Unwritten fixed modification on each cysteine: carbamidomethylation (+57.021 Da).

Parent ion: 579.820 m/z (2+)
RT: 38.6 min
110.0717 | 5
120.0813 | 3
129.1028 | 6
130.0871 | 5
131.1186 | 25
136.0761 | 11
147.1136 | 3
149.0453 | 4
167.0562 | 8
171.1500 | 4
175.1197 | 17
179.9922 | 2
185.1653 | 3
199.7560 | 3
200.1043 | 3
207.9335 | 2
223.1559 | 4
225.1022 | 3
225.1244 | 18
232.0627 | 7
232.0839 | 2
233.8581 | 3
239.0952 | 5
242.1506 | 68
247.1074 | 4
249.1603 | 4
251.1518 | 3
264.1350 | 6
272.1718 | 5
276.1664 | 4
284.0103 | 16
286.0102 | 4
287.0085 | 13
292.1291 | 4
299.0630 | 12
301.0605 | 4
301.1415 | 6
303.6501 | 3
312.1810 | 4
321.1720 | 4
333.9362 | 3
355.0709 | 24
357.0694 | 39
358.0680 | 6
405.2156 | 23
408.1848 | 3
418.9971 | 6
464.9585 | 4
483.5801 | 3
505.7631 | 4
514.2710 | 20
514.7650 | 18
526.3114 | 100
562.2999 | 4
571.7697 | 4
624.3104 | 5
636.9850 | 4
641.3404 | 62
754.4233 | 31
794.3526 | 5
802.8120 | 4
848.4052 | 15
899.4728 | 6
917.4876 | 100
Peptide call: IQYLN[Deamidated]HITR [99%]
Chemical formula: C52H83N15O15
Calculated monoisotopic mass: 1157.6193 Da
Intensity explained: 63%
Bonds covered: 6 of 8
Protein: E3 ubiquitin-protein ligase SMURF2 (SMURF2, Q9HAU4)
Residues: 173-181
Organism: Homo sapiens
Residues whose order the peaks leave open: I1-Q2, H6-I7
Interpreted peaks:
H immonium: 110.0717
Y immonium: 136.0761
y1: 175.1197
int(HI-CO): 223.1559
b2-NH3: 225.1244
b2: 242.1506
int(HI): 251.1518
int(QY-CO): 264.1350
y2: 276.1664
int(QY): 292.1291
y5^2+: 321.1720
b3: 405.2156
y8-H2O^2+: 514.2710
y8-NH3^2+: 514.7650
y4: 526.3114
y5-NH3: 624.3104
y5: 641.3404
y6: 754.4233
y7-H2O: 899.4728
y7: 917.4876

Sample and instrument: Origin (species): Homo sapiens. Digestion was done with trypsin. Fragmentation type: HCD.